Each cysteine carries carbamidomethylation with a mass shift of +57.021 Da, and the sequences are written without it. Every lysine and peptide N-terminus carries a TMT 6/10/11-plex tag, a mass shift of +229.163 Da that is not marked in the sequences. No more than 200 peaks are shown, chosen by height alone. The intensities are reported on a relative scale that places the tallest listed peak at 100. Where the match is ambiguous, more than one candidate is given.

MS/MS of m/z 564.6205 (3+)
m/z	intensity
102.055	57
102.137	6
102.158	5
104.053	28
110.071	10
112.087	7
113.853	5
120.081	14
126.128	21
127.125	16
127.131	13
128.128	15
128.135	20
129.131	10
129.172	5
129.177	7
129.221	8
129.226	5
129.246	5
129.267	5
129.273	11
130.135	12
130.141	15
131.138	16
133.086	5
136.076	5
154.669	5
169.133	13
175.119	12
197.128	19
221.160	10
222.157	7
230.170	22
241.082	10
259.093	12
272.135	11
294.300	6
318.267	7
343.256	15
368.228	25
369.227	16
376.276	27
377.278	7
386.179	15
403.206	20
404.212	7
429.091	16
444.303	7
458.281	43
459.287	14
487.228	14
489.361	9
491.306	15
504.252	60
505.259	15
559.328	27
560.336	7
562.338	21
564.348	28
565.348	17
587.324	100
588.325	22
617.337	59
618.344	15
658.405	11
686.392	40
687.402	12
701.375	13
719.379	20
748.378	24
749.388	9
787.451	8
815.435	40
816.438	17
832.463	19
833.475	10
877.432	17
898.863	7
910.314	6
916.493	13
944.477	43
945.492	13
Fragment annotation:
immonium E 102.055
immonium M 104.053
immonium R-NH3 112.087
reporter 126.128
reporter 127.125
reporter 127.131
reporter 128.128
reporter 128.135
reporter 129.131
reporter 130.135
reporter 130.141
reporter 131.138
y1 175.119
intact tag 230.170
internal EE-H2O 241.082
internal EE 259.093
y2-NH3 272.135
b1 343.256
y3-NH3 386.179
y3 403.206
y3 iso1 404.212
b2 458.281
b2 iso1 459.287
y4-NH3 487.228
y4 504.252
y4 iso1 505.259
a3 559.328
a3 iso1 560.336
b3 587.324
b3 iso1 588.325
y5 617.337
y5 iso1 618.344
b4 686.392
b4 iso1 687.402
y6 748.378
b5 815.435
b5 iso1 816.438
b6 944.477
Assignment: IDEVEEMLTNNR [secure]
Formula: C67[13C]4H119N18[15N]O26S; Theoretical neutral mass: 1690.8399 Da; Share of listed intensity explained: 65%; Species: Rattus norvegicus; Neutral mass: 1690.840 Da; Order not fixed by the main ion series: none

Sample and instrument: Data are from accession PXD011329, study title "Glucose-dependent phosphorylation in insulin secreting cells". Species of origin: Rattus norvegicus. Sample conditions: strain: INS-1E; material: cell lysate; medium: Krebs-Ringer bicarbonate HEPES buffer; multiplexed conditions: high glucose 16.7 mM and low glucose 2.5 mM at 5, 30 and 60 min. Digestion was done with trypsin. Acquisition was done on LTQ Orbitrap Elite.